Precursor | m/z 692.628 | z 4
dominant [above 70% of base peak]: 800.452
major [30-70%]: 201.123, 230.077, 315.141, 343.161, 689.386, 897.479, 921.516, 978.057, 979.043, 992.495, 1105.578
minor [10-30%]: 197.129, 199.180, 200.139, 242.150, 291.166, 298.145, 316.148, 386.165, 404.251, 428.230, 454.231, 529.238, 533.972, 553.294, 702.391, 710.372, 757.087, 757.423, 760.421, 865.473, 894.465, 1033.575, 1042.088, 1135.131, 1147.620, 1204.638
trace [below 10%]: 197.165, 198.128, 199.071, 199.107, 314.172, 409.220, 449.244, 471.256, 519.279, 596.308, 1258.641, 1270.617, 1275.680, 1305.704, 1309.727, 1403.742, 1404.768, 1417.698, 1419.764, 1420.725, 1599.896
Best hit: GVNDLWQILEPVKQHIHLQDLSGK (99%)
Calculated monoisotopic mass: 2766.4817 Da
Bond coverage: 14 of 23
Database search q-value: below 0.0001
Source protein: Flap endonuclease GEN homolog 1 (Gen1, Q8BMI4)
Protein's organism: Mus musculus
Observed mass: 2766.483 Da
Order not shown by the fragments: G1-D4, L9-E10, P11-V12, H15-I16, L18-Q19, S22-K24
Fragment matches:
internal PV: 197.129
internal LS: 201.123
internal ND: 230.077
internal QI: 242.150
y3: 291.166
internal NDL: 343.161
b4: 386.165
y4: 404.251
internal LWQ: 428.230
y8^2: 449.244
y5: 519.279
internal NDLW: 529.238
y14^3: 533.972
y12^2: 702.391
y19^3: 757.087
y19^3 13C: 757.423
y7: 760.421
y14^2: 800.452
y8: 897.479
y16^2: 921.516
y17^2: 978.057
y18-17^2: 1033.575
y18^2: 1042.088
y19^2: 1135.131
y10: 1147.620
y11: 1275.680
y14: 1599.896
Likely also present: VSEITENTVLGEFHLFSR (3+), giving b3 316.148, y3 409.220, y8 992.495, y9 1105.578, y11 1305.704

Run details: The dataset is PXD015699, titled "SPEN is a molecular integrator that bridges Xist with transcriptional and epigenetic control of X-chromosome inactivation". Sample organism: Mus musculus. Conditions of this sample: material: nuclear extract; extract: GFP-trap immunoprecipitate. Protease: trypsin. Spectra were acquired by HCD fragmentation; the instrument was Q Exactive HF-X.